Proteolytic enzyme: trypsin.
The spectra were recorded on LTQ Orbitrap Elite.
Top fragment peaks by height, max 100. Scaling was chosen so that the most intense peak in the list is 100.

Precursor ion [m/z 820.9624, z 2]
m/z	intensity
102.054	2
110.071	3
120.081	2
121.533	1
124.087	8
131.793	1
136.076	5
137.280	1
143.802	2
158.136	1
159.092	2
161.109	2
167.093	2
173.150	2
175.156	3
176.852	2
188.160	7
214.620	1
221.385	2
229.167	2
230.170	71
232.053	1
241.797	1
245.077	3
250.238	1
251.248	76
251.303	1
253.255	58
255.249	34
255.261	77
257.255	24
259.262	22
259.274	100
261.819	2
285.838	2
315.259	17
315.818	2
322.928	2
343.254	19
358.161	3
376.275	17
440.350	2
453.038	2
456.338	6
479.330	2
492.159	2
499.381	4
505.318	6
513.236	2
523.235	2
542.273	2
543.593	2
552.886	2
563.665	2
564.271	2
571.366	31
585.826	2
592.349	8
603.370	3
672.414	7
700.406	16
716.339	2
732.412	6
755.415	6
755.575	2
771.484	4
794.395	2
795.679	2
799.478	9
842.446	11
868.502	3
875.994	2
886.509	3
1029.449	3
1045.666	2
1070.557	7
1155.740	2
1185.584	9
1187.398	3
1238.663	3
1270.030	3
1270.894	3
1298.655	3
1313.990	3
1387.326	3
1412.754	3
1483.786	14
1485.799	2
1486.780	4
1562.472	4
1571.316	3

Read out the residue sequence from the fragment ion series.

From precursor m/z 820.9624 and charge 2+, the neutral mass comes to 1639.910 Da.

Reading from the C-terminal end, the y series starts at water plus a proton (19.018):
y1 376.275: +357.257 = K(+229.16)
y2 505.318: +129.043 = E
y3 592.349: +87.031 = S
y4 755.415: +163.066 = Y
y5 842.446: +87.031 = S
y7 1070.557: +228.111 = possibly D + L/I, or E + V, or M + P (order not shown)
y8 1185.584: +115.027 = D
Difference between MH+ and the last y ion: 455.33 = a gap consistent with L/I + L/I, after taking off the terminal +229.16

Start at 1.007 (a proton) and follow the b series from the N-terminus:
b1 343.254: +342.247 = L/I with the terminal +229.16
b2 456.338: +113.084 = L/I
b3 571.366: +115.028 = D
b4 700.406: +129.040 = E
b5 799.478: +99.072 = V
b6 886.509: +87.031 = S

Matched peptide: [TMT6plex]-LLDEVSYSEK[TMT6plex]. Calculated mass: 1639.907 Da. The mass differences alone cannot distinguish L from I.

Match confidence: 99%
Fragment assignments: 376.275 (y1), 505.318 (y2), 592.349 (y3), 755.415 (y4), 842.446 (y5), 1070.557 (y7), 1185.584 (y8), 343.254 (b1), 456.338 (b2), 571.366 (b3), 700.406 (b4), 799.478 (b5), 886.509 (b6), 868.502 (b6-H2O), 315.259 (a1), 672.414 (a4), 771.484 (a5), 358.161 (LDE internal), 102.054 (immonium E), 136.076 (immonium Y), 230.170 (intact tag)